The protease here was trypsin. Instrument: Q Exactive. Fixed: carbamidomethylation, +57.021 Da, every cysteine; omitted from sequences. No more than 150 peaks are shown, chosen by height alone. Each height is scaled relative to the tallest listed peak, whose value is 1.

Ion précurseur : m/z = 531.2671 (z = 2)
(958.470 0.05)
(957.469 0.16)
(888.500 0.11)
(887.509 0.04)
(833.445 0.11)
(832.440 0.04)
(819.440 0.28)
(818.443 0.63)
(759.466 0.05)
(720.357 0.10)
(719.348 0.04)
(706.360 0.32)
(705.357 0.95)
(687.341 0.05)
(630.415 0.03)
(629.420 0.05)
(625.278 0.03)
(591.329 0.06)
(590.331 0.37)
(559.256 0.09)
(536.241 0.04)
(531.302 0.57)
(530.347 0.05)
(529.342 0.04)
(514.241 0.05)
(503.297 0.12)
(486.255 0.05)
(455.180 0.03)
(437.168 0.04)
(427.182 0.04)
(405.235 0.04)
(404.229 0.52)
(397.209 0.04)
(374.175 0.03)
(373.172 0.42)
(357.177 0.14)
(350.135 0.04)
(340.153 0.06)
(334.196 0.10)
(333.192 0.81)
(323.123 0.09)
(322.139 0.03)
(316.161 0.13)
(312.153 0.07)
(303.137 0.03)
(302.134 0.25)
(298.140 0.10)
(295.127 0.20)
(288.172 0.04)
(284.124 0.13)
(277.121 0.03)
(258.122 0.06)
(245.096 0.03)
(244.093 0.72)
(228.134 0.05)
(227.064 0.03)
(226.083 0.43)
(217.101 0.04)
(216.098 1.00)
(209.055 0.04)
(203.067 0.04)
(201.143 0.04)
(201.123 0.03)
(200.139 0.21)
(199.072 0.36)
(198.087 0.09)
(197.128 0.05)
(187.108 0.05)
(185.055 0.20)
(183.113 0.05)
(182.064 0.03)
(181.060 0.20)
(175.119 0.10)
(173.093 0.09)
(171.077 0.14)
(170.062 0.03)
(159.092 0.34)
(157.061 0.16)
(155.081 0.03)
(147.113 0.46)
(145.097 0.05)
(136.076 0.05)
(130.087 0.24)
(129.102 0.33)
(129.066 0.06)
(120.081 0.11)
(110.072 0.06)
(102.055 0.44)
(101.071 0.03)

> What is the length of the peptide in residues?
Residue count: 9.

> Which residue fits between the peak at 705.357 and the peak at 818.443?
The gap equals 113.086 and corresponds to leucine or isoleucine (L/I), which has a residue mass of 113.084.

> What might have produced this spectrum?
NEIDSVAWK
Est. probability: 99%

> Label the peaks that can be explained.
216.098 [a2] | 705.357 [y6] | 333.192 [y2] | 244.093 [b2] | 818.443 [y7] | 404.229 [y3] | 147.113 [y1] | 102.055 [imm E] | 226.083 [b2-H2O] | 373.172 [int. DSVA] | 590.331 [y5] | 159.092 [imm W] | 129.102 [y1-H2O] | 706.360 [y6 isotope] | 819.440 [y7 isotope] | 302.134 [int. DSV] | 130.087 [y1-NH3] | 185.055 [int. DS-H2O] | 357.177 [b3] | 284.124 [int. DSV-H2O] | 503.297 [y4] | 334.196 [y2 isotope] | 258.122 [int. AW] | 340.153 [b3-NH3] | 591.329 [y5 isotope] | 687.341 [y6-H2O] | 187.108 [int. SV] | 217.101 [a2 isotope] | 203.067 [int. DS] | 405.235 [y3 isotope] | 455.180 [b4-NH3] | 303.137 [int. DSV isotope] | 245.096 [b2 isotope] | 227.064 [b2-NH3] | 374.175 [int. DSVA isotope]

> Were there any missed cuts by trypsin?
Missed sites: 0.

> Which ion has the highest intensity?
The m/z 216.098 peak is a2, meaning the first 2 residues (NE), charge 1+, minus CO.

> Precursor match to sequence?
Calculation gives m/z 531.2667, hence an error of +0.7 ppm.

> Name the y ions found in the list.
y1, y2, y3, y4, y5, y6 and y7.